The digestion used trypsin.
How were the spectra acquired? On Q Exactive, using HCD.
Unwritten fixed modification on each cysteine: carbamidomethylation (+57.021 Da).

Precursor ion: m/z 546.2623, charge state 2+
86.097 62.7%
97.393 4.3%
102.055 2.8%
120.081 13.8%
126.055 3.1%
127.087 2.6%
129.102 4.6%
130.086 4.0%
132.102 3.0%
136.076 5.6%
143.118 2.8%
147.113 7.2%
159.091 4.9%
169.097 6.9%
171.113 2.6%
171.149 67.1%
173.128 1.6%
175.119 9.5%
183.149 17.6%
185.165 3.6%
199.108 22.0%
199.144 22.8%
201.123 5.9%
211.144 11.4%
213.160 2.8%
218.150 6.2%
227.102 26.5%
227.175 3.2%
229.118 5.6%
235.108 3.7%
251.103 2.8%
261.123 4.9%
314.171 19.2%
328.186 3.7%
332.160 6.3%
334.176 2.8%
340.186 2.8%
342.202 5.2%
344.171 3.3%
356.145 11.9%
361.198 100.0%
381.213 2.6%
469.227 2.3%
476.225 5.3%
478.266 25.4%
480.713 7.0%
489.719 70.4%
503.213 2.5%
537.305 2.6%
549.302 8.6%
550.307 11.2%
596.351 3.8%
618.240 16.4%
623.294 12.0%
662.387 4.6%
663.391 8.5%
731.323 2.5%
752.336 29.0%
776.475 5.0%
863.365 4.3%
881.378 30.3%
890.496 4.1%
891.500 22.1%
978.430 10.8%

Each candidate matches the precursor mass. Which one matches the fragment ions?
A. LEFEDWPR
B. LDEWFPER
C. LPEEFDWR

The answer is LPEEFDWR, option C.

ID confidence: 99%
Explained peaks: 86.10 imm L/I, 102.06 imm E, 120.08 imm F, 159.09 imm W, 175.12 y1, 183.15 a2, 199.11 PE-28 internal, 211.14 b2, 227.10 PE internal, 340.19 b3, 344.17 y2-17, 356.15 PEE internal, 361.20 y2, 469.23 b4, 476.23 y3, 480.71 y7-18^2+, 489.72 y7^2+, 503.21 PEEF internal, 618.24 PEEFD internal, 623.29 y4, 731.32 b6, 752.34 y5, 863.37 y6-18, 881.38 y6, 978.43 y7